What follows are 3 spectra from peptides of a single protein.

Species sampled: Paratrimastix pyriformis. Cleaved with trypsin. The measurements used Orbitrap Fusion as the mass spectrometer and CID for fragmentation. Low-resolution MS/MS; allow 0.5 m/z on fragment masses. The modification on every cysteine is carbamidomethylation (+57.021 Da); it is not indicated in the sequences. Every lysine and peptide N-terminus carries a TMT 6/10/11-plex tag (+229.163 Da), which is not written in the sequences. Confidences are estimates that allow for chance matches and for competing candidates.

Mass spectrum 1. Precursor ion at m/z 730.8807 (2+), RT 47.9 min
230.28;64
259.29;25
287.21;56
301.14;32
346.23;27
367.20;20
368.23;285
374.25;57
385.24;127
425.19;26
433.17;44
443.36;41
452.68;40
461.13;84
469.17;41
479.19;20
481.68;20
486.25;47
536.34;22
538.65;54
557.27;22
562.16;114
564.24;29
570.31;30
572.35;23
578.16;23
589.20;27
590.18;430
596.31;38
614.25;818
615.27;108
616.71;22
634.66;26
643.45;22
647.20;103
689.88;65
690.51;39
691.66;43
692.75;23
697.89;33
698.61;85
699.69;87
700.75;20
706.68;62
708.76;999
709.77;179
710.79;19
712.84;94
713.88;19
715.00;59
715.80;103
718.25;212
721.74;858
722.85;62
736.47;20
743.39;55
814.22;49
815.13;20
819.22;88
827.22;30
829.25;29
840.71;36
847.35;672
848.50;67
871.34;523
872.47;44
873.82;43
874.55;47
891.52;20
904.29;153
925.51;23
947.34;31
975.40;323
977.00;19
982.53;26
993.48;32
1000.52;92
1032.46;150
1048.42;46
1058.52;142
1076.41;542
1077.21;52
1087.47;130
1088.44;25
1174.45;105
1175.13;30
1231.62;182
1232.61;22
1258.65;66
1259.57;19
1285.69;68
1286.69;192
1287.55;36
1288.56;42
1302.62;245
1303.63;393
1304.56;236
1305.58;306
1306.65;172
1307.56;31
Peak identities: b1 287.21; a2 346.23; y3-H2O 367.20; y3-NH3 368.23; b2 374.25; y3 385.24; a3 433.17; b3 461.13; y4-NH3 469.17; y4 486.25; y5 557.27; a4 562.16; b4 590.18; y6-H2O 596.31; y6 614.25; y6 iso1 615.27; b5 647.20; b6 718.25; parent-H2O^2 721.74; y7 743.39; b7-H2O 829.25; b7 847.35; b7 iso1 848.50; y9 871.34; y9 iso1 872.47; b8 904.29; a9 947.34; b9 975.40; y10 1000.52; a10 1048.42; b10-H2O 1058.52; b10 1076.41; y11 1087.47; y11 iso1 1088.44; y12 1174.45; b12 1286.69; b12 iso1 1287.55
Peptide call: GSSEGAEGATPLR [firm, 99%]

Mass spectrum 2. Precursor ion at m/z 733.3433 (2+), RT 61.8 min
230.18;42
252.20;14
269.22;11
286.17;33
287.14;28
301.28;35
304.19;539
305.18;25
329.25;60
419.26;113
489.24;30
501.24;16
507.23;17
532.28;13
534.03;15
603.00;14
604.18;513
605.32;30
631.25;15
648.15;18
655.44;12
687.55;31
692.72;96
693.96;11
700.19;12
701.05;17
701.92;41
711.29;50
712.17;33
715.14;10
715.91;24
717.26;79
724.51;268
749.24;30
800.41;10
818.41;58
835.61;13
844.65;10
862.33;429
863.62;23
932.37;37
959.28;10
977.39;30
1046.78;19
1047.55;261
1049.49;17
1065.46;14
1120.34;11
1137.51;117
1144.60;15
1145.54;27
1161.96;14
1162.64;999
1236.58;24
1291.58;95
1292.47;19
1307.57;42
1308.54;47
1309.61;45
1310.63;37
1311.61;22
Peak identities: y2-H2O 286.17; a1 301.28; y2 304.19; b1 329.25; y3 419.26; b2 489.24; b3 604.18; b3 iso1 605.32; b4 717.26; parent-H2O^2 724.51; y6 749.24; b5 818.41; y7 862.33; b6 932.37; y8 977.39; b7 1047.55; y9 1137.51; b8-NH3 1145.54; b8 1162.64; b9 1291.58; b9 iso1 1292.47
Peptide call: VCDLTNDDER [firm, 99%]

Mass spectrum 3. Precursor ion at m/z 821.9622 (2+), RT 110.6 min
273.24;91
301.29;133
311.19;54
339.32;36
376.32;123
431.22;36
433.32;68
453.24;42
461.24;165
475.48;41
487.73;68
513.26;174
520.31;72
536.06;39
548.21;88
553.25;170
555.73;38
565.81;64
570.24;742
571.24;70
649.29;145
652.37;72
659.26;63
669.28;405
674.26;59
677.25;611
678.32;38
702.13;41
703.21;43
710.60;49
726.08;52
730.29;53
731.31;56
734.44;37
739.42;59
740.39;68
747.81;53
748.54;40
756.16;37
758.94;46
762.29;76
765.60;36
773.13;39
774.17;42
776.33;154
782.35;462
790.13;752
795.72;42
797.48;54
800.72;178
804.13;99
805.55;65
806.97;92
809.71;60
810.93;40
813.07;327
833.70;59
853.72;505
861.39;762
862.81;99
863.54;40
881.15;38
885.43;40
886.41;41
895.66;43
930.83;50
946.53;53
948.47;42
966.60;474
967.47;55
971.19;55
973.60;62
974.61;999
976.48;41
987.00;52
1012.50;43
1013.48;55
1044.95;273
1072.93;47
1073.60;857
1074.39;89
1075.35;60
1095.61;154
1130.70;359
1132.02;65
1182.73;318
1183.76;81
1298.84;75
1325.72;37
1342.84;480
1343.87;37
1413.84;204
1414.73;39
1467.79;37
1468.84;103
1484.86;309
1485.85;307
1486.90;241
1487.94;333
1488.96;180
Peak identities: a1 273.24; b1 301.29; a2 433.32; b2 461.24; y5 513.26; a3 520.31; b3 548.21; y6-NH3 553.25; y6 570.24; y6 iso1 571.24; a4 649.29; y7-NH3 652.37; b4-H2O 659.26; y7 669.28; b4 677.25; b4 iso1 678.32; a5 762.29; y8 782.35; b5 790.13; parent-H2O^2 813.07; y9 853.72; b6 861.39; a7 946.53; y10 966.60; y10 iso1 967.47; b7 974.61; b8 1073.60; y11 1095.61; b9 1130.70; y12 1182.73; y12 iso1 1183.76; b11 1298.84; y13-NH3 1325.72; y13 1342.84; y13 iso1 1343.87; b13 1468.84
Peptide call: ACSELALVGPALGR [firm, 99%]

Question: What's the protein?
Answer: Nuclear pore complex protein (PAPYR_2969, A0ABQ8UNH9).

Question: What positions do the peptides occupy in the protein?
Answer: ACSELALVGPALGR (580-593), GSSEGAEGATPLR (880-892), VCDLTNDDER (931-940).

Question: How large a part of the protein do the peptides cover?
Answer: In residues: 37 of 1393, or 3%.